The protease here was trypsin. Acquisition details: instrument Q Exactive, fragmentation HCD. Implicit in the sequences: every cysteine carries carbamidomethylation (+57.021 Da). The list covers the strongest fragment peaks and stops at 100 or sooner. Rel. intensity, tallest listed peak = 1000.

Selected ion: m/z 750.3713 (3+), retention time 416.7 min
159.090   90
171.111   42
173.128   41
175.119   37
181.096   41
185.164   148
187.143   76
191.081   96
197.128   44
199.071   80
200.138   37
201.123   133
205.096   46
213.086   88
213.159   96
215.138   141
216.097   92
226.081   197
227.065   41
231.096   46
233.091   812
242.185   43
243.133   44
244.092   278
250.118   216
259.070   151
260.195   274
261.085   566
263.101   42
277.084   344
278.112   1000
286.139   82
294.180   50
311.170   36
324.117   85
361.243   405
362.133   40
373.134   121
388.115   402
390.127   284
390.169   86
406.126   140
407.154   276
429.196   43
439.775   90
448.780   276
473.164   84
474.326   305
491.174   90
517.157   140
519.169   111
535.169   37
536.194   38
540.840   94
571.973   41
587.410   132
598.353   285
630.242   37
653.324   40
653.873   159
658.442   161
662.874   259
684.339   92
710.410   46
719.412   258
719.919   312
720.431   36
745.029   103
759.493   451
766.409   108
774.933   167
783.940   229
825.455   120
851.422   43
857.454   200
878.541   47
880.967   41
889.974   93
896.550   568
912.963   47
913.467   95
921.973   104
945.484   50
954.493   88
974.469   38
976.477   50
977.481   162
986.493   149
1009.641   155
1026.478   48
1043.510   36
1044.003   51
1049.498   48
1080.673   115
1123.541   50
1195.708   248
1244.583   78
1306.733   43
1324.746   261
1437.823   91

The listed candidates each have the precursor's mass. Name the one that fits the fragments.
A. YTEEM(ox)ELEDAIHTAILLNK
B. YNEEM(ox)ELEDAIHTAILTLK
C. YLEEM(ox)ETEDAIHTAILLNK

B

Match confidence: 99%
Peak labels:
mz,ion
260.20,y2+
361.24,y3+
474.33,y4+
587.41,y5+
658.44,y6+
759.49,y7+
896.55,y8+
448.78,y8++
1009.64,y9+
1080.67,y10+
540.84,y10++
1195.71,y11+
598.35,y11++
1324.75,y12+
662.87,y12++
1437.82,y13+
719.41,y13++
783.94,y14++
857.45,y15++
921.97,y16++
986.49,y17++
1043.51,y18++
278.11,b2+
407.15,b3+
536.19,b4+
242.19,y2-H2O+
878.54,y8-H2O+
439.78,y8-H2O++
1306.73,y12-H2O+
653.87,y12-H2O++
710.41,y13-H2O++
774.93,y14-H2O++
825.46,y15-CH4SO++
889.97,y16-CH4SO++
912.96,y16-H2O++
913.47,y16-NH3++
954.49,y17-CH4SO++
261.09,b2-NH3+
390.13,b3-NH3+
519.17,b4-NH3+
250.12,a2+
187.14,internal LT-CO
197.13,internal LT-H2O
215.14,internal LT
216.10,internal NE-CO
226.08,internal NE-H2O
243.13,internal EL
244.09,internal NE
277.08,internal EM(ox)
373.13,internal NEE
388.12,internal EEM(ox)-H2O
390.17,internal M(ox)EL
406.13,internal EEM(ox)
429.20,internal LEDA
535.17,internal EEM(ox)E
719.92,y13++ isotope
1044.00,y18++ isotope